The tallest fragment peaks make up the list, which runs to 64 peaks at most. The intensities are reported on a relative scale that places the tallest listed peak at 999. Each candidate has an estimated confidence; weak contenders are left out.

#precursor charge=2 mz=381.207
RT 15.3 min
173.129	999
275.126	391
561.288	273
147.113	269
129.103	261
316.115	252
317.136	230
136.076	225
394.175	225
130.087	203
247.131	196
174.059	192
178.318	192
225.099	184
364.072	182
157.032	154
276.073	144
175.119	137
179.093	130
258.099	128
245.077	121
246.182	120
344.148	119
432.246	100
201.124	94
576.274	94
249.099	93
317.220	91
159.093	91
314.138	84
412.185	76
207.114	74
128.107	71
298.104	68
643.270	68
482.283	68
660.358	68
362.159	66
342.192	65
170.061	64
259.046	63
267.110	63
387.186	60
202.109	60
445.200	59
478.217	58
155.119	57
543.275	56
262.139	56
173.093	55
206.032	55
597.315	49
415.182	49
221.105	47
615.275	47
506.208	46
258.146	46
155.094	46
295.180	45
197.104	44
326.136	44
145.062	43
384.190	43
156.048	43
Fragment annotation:
ion	m/z
y1-H2O	129.10
y1-NH3	130.09
y1	147.11
a2	173.13
b2	201.12
y2	246.18
internal-EDA-H2O	298.10
internal-EDA	316.12
y3	317.22
internal-VED-H2O	326.14
internal-VED	344.15
internal-VEDA	415.18
y4	432.25
b4	445.20
y5-H2O	543.28
y5	561.29
y6	660.36
Candidate peptides:
1. TVEDAVK - confident
Mods: none; Chemical formula: C32H56N8O13; Calculated mass: 760.3967 Da; Backbone bonds with an ion: 6 of 6; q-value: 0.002; Neutral mass: 760.399 Da; Residues the ladder does not order: none

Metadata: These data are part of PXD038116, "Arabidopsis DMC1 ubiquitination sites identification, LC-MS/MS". The study asks how the meiotic recombinase DMC1 of Arabidopsis is ubiquitinated and degraded. Recombinant DMC1 expressed in and purified from E. coli was ubiquitinated in vitro and analysed by LC-MS/MS to map ubiquitinated lysines. Recorded for this sample: organism: Arabidopsis thaliana; material: recombinant DMC1 protein purified from Escherichia coli; treatment: in vitro ubiquitination assay. The peptides result from digestion with trypsin. Mass spectrometer: Orbitrap Fusion Lumos.